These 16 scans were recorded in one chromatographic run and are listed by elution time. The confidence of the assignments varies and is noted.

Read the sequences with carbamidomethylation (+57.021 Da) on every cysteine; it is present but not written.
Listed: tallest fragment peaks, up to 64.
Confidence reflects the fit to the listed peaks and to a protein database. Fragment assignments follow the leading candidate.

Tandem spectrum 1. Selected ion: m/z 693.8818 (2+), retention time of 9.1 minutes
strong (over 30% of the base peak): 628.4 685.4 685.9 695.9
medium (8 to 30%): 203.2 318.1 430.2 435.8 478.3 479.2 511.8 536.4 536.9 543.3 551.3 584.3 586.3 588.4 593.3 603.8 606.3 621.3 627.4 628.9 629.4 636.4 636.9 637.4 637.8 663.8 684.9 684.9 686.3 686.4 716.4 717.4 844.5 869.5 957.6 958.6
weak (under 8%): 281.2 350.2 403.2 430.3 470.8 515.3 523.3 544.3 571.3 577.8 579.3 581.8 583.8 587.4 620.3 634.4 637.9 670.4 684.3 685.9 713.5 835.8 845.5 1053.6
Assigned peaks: y2 at 203.2; b4 at 430.2; y8(2+) at 479.2; a5 at 515.3; y9(2+) at 536.4; b5 at 543.3; b5+i at 544.3; y5-NH3 at 571.3; y5 at 588.4; b11(2+) at 628.4; y11(2+) at 636.4; precursor-H2O(2+) at 684.9; y6 at 716.4; y7 at 844.5; y7+i at 845.5; y8 at 957.6; y9-H2O at 1053.6
Possible identities:
1. DAENIKKKQEAL | very strong
Formula: C59H103N17O21; Precursor mass error: -1.7 ppm; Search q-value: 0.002

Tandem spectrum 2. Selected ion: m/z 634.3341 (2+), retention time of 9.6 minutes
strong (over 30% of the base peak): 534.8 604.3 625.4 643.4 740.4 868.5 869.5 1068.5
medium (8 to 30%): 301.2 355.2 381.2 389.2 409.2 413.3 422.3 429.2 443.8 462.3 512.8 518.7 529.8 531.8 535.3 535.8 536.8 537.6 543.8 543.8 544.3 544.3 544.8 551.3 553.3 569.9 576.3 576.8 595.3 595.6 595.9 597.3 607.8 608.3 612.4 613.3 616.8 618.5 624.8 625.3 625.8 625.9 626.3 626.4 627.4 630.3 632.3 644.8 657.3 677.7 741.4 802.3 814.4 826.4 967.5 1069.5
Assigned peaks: b3 at 301.2; y9(2+) at 534.8; y5-NH3 at 608.3; b6 at 643.4; y6 at 740.4; y6+i at 741.4; y7 at 868.5; y7+i at 869.5; y8 at 967.5; y9 at 1068.5
Possible identities:
1. AQTVKDSRTVY | very strong
Formula: C54H90N16O19; Precursor mass error: -2.5 ppm; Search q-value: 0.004

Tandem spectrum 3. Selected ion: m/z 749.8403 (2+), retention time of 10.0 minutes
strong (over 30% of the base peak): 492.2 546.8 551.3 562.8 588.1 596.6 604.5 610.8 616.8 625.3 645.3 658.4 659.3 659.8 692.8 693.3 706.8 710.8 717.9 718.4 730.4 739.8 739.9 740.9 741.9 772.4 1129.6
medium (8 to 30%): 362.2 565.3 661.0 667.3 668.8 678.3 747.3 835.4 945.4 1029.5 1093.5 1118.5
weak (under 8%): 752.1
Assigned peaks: -
Possible identities: no reliable match

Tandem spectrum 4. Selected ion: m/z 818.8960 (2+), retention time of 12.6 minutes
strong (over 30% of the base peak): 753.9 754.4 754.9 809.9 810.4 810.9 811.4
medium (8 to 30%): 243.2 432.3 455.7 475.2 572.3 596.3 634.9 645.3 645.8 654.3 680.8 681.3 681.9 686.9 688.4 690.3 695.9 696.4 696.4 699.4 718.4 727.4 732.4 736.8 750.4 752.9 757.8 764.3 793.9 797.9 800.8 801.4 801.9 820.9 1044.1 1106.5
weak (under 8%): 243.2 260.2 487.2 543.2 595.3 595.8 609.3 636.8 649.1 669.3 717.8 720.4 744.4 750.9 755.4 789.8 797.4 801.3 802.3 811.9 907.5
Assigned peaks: -
Possible identities: no confident match

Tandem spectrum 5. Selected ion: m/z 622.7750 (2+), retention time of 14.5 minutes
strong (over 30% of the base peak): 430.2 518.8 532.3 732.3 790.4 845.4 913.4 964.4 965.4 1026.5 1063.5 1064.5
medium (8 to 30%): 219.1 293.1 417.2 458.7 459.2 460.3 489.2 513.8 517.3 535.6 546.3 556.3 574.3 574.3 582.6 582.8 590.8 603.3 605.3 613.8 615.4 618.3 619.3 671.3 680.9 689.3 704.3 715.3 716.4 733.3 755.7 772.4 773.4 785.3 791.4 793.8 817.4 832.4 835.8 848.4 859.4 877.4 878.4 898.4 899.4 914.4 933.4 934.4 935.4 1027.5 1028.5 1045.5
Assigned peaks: b2 at 219.1; y2-H2O at 293.1; b4 at 460.3; y9(2+) at 513.8; b10(2+) at 532.3; y5 at 556.3; b5 at 574.3; precursor-H2O(2+) at 613.8; y6 at 671.3; b6 at 689.3; b7-H2O at 772.4; y7 at 785.3; b7 at 790.4; b7+i at 791.4; b8-H2O at 859.4; b8 at 877.4; b8+i at 878.4; y8 at 913.4; y8+i at 914.4; b9 at 934.4; b9+i at 935.4; y9 at 1026.5; y9+i at 1027.5; b10-H2O at 1045.5; b10 at 1063.5; b10+i at 1064.5
Possible identities:
1. SMIKNDTSGEY | very strong
Formula: C51H81N13O21S; Precursor mass error: -2.9 ppm; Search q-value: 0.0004

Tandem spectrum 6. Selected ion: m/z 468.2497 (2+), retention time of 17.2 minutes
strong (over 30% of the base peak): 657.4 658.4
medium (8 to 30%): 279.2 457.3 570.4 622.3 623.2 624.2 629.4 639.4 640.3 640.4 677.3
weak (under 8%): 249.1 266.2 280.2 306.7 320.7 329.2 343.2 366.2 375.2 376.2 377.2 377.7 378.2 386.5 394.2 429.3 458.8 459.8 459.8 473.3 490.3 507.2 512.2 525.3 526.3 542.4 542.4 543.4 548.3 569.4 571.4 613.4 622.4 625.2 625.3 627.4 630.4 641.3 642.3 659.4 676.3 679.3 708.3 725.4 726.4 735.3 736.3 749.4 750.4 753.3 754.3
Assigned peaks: y2 at 279.2; b3 at 343.2; y3 at 366.2; b4 at 457.3; a5 at 542.4; b5 at 570.4; b5+i at 571.4; a6 at 629.4; b6-H2O at 639.4; b6 at 657.4; b6+i at 658.4; y6 at 749.4; y6+i at 750.4
Possible identities:
1. SVRNLSPY | strong
Formula: C41H66N12O13; Precursor mass error: -2.5 ppm; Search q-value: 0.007

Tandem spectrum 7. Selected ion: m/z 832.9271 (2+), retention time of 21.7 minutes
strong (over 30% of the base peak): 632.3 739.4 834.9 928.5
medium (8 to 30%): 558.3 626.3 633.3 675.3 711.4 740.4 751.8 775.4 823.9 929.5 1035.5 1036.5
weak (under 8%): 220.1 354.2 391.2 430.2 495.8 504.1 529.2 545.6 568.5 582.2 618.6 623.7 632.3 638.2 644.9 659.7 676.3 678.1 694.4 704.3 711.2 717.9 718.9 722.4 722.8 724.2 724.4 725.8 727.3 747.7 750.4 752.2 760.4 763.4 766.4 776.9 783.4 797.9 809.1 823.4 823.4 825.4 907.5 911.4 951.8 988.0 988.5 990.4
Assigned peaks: -
Possible identities: no reliable match

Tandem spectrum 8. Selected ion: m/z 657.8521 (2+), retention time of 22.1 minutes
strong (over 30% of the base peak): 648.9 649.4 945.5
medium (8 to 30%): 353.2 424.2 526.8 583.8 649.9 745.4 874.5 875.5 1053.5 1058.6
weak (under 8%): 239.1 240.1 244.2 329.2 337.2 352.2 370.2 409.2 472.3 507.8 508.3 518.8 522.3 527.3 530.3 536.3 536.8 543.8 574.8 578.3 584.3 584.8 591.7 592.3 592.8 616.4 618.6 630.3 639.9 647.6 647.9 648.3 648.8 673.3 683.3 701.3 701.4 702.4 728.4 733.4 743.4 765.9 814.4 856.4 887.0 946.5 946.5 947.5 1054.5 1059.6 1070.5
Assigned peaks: b2-H2O at 239.1; b2-NH3 at 240.1; b3-H2O at 352.2; b3-NH3 at 353.2; b3 at 370.2; b4-NH3 at 424.2; b9-H2O(2+) at 526.8; y5 at 616.4; precursor-H2O(2+) at 648.9; y6-NH3 at 728.4; y6 at 745.4; y7-H2O at 856.4; y7 at 874.5; y7+i at 875.5; y8 at 945.5; y8+i at 946.5; b9-NH3 at 1053.5; b9-NH3+i at 1054.5; y9 at 1058.6; y9+i at 1059.6; b9 at 1070.5
Possible identities:
1. QQLAEERSQLL | very strong
Formula: C55H95N17O20; Precursor mass error: -3.3 ppm; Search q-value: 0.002

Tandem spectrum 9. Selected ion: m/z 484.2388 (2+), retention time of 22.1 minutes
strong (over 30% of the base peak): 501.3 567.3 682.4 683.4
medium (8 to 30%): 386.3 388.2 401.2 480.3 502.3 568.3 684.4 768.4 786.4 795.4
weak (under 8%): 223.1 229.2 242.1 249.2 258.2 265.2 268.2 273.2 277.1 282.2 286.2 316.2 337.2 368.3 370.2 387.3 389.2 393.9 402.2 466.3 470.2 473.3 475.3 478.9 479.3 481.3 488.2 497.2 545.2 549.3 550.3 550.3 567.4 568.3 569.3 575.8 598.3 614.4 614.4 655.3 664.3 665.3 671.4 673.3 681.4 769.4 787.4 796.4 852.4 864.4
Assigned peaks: a3 at 258.2; b3-H2O at 268.2; y2-H2O at 277.1; b3 at 286.2; b4 at 401.2; b4+i at 402.2; b5-H2O at 470.2; y4 at 480.3; b5 at 488.2; b6 at 545.2; y5-H2O at 549.3; y5 at 567.3; b7-H2O at 655.3; y6-H2O at 664.3; b7 at 673.3; y6 at 682.4; y6+i at 683.4; b8-H2O at 768.4; b8 at 786.4; b8+i at 787.4; y7 at 795.4; y7+i at 796.4; y8 at 852.4
Possible identities:
1. DGLDSGKLY | very strong
Formula: C42H66N10O16; Precursor mass error: -2.9 ppm; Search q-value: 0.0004

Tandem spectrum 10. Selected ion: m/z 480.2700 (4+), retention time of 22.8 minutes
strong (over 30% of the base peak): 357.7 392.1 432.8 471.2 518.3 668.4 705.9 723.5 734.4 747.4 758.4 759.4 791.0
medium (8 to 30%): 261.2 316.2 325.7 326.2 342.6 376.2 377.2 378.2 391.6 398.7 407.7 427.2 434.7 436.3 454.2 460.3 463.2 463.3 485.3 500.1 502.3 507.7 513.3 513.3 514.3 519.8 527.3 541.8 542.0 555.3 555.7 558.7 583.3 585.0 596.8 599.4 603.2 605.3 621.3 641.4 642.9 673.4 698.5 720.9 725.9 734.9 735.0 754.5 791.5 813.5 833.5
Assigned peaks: -
Possible identities: unidentified

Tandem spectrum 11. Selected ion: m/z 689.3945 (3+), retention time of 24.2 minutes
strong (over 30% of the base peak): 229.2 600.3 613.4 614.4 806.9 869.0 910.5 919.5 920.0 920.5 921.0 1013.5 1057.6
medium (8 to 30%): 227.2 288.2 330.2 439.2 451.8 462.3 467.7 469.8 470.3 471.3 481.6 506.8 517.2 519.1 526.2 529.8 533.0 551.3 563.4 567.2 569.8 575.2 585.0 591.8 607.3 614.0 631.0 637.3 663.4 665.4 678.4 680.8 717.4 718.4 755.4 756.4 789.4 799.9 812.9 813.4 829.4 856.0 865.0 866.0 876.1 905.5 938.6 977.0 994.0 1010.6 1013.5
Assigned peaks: b2 at 227.2; y2 at 229.2; y3 at 330.2; b9(2+) at 469.8; y17(3+) at 614.4; y12(2+) at 678.4; y6 at 717.4; y15(2+) at 799.9; b16(2+) at 869.0; b17(2+) at 919.5; y17(2+) at 920.5; b9 at 938.6; y18(2+) at 977.0; y9 at 1057.6
Possible identities:
1. LLLKGADINAPDKHHITPL | very strong
Formula: C94H156N26O26; Precursor mass error: -3.3 ppm; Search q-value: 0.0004

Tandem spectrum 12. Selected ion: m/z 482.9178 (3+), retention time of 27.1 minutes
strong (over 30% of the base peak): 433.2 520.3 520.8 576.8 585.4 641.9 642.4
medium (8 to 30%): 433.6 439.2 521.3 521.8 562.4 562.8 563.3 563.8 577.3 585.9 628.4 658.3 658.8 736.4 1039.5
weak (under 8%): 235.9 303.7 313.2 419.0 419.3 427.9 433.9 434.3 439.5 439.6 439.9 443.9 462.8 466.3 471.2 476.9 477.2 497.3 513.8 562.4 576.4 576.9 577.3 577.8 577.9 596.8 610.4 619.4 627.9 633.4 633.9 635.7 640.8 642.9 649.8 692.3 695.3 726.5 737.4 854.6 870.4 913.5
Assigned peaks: y5 at 576.8; b12(2+) at 596.8; b7 at 642.4; y6 at 692.3; b9 at 870.4
Possible identities:
1. AQAKVGSLDNAHHV | very weak
2. RHLLSNDGYPFK | very weak

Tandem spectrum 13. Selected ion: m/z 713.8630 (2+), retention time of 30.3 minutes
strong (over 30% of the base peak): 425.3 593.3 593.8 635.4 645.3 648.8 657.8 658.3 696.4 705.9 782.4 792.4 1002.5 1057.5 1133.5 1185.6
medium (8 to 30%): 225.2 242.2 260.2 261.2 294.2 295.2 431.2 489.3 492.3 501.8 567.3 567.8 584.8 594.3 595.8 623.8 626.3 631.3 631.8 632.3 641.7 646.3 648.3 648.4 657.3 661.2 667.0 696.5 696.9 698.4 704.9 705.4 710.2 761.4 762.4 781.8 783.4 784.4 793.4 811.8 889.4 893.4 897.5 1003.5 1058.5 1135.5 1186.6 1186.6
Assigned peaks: b2-NH3 at 225.2; b2 at 242.2; y2 at 294.2; y3 at 425.3; y9(2+) at 593.3; y5 at 635.4; b5 at 645.3; b5+i at 646.3; y10(2+) at 657.3; precursor-H2O(2+) at 704.9; y6 at 782.4; y6+i at 783.4; b6 at 792.4; b6+i at 793.4; b7 at 889.4; y7 at 897.5; b8 at 1002.5; b8+i at 1003.5; y8 at 1057.5; y8+i at 1058.5; b9 at 1133.5; y9 at 1185.6; y9+i at 1186.6
Possible identities:
1. IQKCDFPIMKF | very strong
Formula: C66H103N15O16S2; Precursor mass error: -2.4 ppm; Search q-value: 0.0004

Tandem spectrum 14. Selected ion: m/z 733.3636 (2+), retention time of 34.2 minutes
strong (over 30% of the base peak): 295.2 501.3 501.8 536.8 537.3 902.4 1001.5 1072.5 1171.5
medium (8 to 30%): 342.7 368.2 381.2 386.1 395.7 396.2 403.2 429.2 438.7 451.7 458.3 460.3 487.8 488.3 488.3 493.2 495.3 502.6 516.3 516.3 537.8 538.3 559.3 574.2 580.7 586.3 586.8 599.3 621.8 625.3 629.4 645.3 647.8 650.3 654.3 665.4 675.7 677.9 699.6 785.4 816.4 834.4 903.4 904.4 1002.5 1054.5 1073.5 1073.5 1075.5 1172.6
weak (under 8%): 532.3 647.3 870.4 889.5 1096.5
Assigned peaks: y2 at 295.2; b4 at 403.2; a5 at 488.3; b5 at 516.3; b6 at 645.3; b8 at 902.4; b8+i at 903.4; b9 at 1001.5; b9+i at 1002.5; b10-H2O at 1054.5; b10 at 1072.5; b10+i at 1073.5; b11 at 1171.5; b11+i at 1172.6
Possible identities:
1. SPM(ox)AIEEQVAVIY | very strong
Formula: C65H104N14O22S; Precursor mass error: -3.0 ppm; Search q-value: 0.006

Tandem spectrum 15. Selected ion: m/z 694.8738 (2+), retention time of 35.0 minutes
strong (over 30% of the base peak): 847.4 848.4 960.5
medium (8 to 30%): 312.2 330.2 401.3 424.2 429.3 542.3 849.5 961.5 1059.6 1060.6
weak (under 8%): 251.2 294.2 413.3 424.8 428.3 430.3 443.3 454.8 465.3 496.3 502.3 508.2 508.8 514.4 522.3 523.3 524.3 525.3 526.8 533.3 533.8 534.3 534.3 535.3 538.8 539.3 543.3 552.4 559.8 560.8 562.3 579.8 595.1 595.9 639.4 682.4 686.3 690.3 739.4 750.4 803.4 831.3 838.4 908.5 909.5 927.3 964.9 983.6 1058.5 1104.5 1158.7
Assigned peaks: b3-H2O at 312.2; b3 at 330.2; a4 at 401.3; y7(2+) at 424.2; b4 at 429.3; b4+i at 430.3; a5 at 514.4; y4 at 522.3; y4+i at 523.3; b5-H2O at 524.3; b5 at 542.3; b5+i at 543.3; y10(2+) at 579.8; b6 at 639.4; y6 at 750.4; y7 at 847.4; y7+i at 848.4; y8 at 960.5; y8+i at 961.5; y9 at 1059.6; y9+i at 1060.6; y10 at 1158.7
Possible identities:
1. ETVVLPLDERAF | very strong
Formula: C63H101N15O20; Precursor mass error: -1.2 ppm; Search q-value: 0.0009

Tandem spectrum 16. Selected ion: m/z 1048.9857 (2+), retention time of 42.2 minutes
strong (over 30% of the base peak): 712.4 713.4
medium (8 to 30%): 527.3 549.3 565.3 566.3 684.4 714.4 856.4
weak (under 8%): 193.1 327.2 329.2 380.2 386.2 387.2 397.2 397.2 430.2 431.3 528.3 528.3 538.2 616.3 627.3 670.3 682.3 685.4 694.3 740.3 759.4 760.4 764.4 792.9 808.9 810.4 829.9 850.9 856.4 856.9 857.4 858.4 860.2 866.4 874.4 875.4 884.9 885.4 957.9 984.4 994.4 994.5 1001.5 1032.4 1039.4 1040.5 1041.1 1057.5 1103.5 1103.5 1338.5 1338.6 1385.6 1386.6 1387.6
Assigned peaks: y2 at 329.2; y3 at 386.2; y3+i at 387.2; b6 at 397.2; y4 at 549.3; b8 at 565.3; a9 at 684.4; b9-H2O at 694.3; b9 at 712.4; b9+i at 713.4; y6 at 759.4; y7-H2O at 856.4; b11 at 866.4; y7 at 874.4; y7+i at 875.4; y8-H2O at 984.4; b12 at 994.5; y9 at 1103.5; b15 at 1338.6; y12 at 1385.6
Possible identities:
1. GGAPGGPAFPGQTQDPLYGYF | very strong
Formula: C98H133N23O29; Precursor mass error: -3.4 ppm; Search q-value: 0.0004

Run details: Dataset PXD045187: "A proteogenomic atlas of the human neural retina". Source species: Homo sapiens. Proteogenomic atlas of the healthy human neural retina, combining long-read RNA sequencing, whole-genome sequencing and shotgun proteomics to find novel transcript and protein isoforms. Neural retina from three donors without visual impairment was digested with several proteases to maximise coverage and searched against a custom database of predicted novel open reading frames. Experimental condition: material: neural retina; clinical group: healthy (no visual impairment). Protease: chymotrypsin. Acquisition instrument: timsTOF Pro 2. Fragment m/z values are accurate only to about 0.5.